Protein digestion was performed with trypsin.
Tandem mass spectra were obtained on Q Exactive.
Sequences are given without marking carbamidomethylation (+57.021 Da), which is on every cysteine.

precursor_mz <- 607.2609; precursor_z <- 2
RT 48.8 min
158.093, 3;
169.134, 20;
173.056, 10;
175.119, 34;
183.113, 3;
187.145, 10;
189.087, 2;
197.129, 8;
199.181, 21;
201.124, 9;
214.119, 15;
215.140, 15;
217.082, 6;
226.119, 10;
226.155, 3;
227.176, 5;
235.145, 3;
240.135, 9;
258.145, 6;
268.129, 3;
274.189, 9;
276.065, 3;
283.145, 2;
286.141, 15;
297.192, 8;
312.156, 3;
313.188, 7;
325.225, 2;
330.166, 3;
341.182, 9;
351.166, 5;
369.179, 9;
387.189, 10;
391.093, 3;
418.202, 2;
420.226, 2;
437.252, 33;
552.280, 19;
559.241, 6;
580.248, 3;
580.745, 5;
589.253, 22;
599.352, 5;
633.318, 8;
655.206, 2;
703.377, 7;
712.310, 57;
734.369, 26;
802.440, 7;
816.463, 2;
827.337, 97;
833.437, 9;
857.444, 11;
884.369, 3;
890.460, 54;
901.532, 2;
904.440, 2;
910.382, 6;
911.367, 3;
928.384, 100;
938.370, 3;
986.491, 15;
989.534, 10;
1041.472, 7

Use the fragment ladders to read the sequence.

With m/z 607.2609 and charge 2+, the precursor has a neutral mass of 1212.507 Da.

y series read C-terminus first; origin at water plus a proton (19.018):
y1 175.119: +156.101 = R
y2 274.189: +99.070 = V
y3 437.252: +163.063 = Y
y4 552.280: +115.028 = D
y5 712.310: +160.030 = C(+57.02)
y6 827.337: +115.027 = D
y7 928.384: +101.047 = T
y8 1041.472: +113.088 = L/I
Going from the last y ion to the whole peptide (MH+): 172.04 = maybe D + G; order not shown

Beginning at a proton (1.007), read the b ions from the N-terminus:
b2 173.056: +172.049 = maybe D + G; order not shown
b3 286.141: +113.085 = L/I
b4 387.189: +101.048 = T

Result: {172.049}LTDCDYVR, incomplete where a mass is shown. I and L are not distinguished.

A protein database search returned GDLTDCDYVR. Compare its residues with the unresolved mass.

Gap 172.049 -> GD (172.048)
The peptide's calculated mass is 1212.508 Da.

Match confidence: confident
Identified fragments:
175.119 y1
274.189 y2
437.252 y3
552.280 y4
712.310 y5
827.337 y6
928.384 y7
1041.472 y8
173.056 b2
286.141 b3
387.189 b4
158.093 y1-NH3
420.226 y3-NH3
910.382 y7-H2O
911.367 y7-NH3
268.129 b3-H2O
369.179 b4-H2O
258.145 a3
187.145 int LT-CO
189.087 int TD-CO
197.129 int LT-H2O
215.140 int LT
217.082 int TD
276.065 int DC
312.156 int DLT-H2O
330.166 int DLT
391.093 int DCD